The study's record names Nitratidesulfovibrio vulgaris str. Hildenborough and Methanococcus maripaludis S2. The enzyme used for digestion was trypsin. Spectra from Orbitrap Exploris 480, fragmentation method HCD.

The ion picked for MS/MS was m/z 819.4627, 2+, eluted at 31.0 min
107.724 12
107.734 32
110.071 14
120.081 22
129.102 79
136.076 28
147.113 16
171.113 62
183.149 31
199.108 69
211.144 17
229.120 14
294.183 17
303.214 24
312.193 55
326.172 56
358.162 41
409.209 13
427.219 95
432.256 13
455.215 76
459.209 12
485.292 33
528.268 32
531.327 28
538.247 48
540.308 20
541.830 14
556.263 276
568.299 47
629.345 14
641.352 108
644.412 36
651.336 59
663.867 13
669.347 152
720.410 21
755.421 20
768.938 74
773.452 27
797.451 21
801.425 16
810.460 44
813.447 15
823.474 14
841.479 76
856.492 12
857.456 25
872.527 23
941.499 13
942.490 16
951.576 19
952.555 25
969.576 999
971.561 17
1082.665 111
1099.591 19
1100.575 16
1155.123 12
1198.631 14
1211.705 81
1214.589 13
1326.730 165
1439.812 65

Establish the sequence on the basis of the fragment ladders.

The precursor ion (m/z 819.4627, charge 2+) has a neutral mass of 1636.911 Da.

Stepping through the y ions from the C-terminus, beginning from water plus a proton (19.018):
y1 147.113: +128.095 = K
y2 303.214: +156.101 = R
y3 432.256: +129.042 = E
y4 531.327: +99.071 = V
y5 644.412: +113.085 = L/I
y6 773.452: +129.040 = E
y7 872.527: +99.075 = V
y8 969.576: +97.049 = P
y9 1082.665: +113.089 = L/I
y10 1211.705: +129.040 = E
y11 1326.730: +115.025 = D
y12 1439.812: +113.082 = L/I
The last y ion falls 198.11 short of MH+, which corresponds to a gap, perhaps P + T

Reading from the N-terminal end, the b series starts at a proton (1.007):
b2 199.108: +198.101 = a gap, perhaps P + T
b3 312.193: +113.085 = L/I
b4 427.219: +115.026 = D
b5 556.263: +129.044 = E
b6 669.347: +113.084 = L/I

The steps fix [gap 198.101]LDELPVELVERK, where a mass stands for residues that they leave open. Mass does not tell L from I, so L stands for either.

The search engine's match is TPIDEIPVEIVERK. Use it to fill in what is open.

Gap 198.101 -> TP (198.100)
The peptide's calculated mass is 1636.904 Da.

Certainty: high, 99%
Fragment annotation:
969.576: y8+
556.263: b5+
1326.730: y11+
669.347: b6+
1082.665: y9+
641.352: a6+
427.219: b4+
1211.705: y10+
129.102: y1-H2O+
455.215: PIDE internal
768.938: y13++
199.108: b2+
1439.812: y12+
171.113: a2+
651.336: b6-H2O+
326.172: PID internal
312.193: b3+
538.247: b5-H2O+
568.299: PIDEI internal
810.460: parent-H2O++
358.162: IDE internal
644.412: y5+
485.292: y8++
528.268: a5+
183.149: PI-CO internal
531.327: y4+
773.452: y6+
952.555: y8-NH3+
303.214: y2+
872.527: y7+
720.410: y12++
211.144: PI internal
294.183: b3-H2O+
147.113: y1+
229.120: ID internal
541.830: y9++
409.209: b4-H2O+
663.867: y11++
432.256: y3+